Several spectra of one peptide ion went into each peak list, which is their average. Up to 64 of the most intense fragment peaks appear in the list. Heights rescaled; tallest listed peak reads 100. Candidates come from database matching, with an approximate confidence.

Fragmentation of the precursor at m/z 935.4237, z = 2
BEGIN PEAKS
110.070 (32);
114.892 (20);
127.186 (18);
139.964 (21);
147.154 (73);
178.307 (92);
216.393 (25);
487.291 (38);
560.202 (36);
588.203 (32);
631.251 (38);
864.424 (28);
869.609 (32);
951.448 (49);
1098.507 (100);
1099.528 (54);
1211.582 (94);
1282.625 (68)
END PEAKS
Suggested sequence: GN(+0.98)DYHALFSFDDALAGR
Probability correct: 0.90
Other possibilities: none found
Formula: C83H116N22O28
Intensity explained: 62%
Order taken from the database: G1-H5, F10-D12, A13-R17
Ions assigned: imm(H) at 110.070; y5 at 487.291; a5 at 560.202; b5 at 588.203; y8 at 864.424; y9 at 951.448; y10 at 1098.507; y10+i at 1099.528; y11 at 1211.582; y12 at 1282.625

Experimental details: Organism(s): Escherichia coli. For these spectra the fragmentation method was HCD.